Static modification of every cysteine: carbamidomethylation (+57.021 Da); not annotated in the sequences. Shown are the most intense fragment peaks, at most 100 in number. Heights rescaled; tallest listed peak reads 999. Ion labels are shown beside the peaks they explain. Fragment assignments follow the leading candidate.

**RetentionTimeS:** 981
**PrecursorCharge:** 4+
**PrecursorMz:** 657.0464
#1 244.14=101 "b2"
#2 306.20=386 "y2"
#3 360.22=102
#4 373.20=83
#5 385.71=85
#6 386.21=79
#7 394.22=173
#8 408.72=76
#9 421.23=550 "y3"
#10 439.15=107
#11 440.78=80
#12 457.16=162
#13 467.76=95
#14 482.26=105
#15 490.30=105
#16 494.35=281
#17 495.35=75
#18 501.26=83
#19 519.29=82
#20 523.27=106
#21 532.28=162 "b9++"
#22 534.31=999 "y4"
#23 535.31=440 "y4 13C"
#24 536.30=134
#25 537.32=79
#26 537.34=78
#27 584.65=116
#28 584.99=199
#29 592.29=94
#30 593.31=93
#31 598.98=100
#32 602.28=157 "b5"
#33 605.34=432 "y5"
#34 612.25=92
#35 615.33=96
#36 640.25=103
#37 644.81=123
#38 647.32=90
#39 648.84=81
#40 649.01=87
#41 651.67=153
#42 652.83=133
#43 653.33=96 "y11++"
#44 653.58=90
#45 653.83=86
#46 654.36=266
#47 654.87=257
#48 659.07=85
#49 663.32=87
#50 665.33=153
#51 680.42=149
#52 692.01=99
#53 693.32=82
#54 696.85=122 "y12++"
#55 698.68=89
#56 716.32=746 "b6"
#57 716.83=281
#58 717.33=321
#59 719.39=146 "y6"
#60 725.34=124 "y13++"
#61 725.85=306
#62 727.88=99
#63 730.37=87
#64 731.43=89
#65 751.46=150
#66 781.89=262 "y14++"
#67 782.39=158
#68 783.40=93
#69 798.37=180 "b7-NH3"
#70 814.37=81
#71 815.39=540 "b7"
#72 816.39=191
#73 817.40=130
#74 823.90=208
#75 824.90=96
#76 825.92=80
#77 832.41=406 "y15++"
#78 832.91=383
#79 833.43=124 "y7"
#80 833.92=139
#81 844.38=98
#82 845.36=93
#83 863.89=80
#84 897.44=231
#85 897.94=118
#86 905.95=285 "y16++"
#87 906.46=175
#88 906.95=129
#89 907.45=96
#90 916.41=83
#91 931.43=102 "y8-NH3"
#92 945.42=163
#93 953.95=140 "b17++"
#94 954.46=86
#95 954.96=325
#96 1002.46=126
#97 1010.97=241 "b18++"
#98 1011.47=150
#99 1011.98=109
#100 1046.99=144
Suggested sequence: DKNEDNVFTIGSHGYDNNAIDMR (firm, 99%)
Calculated monoisotopic mass: 2624.1561 Da
Bonds covered: 15 of 22
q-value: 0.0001
Protein's organism: Saccharomyces cerevisiae
Residues whose order the peaks leave open: D1-K2, N3-D5, H13-D16, M22-R23

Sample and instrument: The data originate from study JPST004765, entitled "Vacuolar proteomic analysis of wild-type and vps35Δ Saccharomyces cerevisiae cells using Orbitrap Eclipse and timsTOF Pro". Sampled organism(s): Saccharomyces cerevisiae. The sample: strain: BY4741; material: isolated vacuoles; genotype: vps35 deletion; time: stationary phase. Protease for the digest: trypsin. Low-resolution MS/MS; allow 0.5 m/z on fragment masses.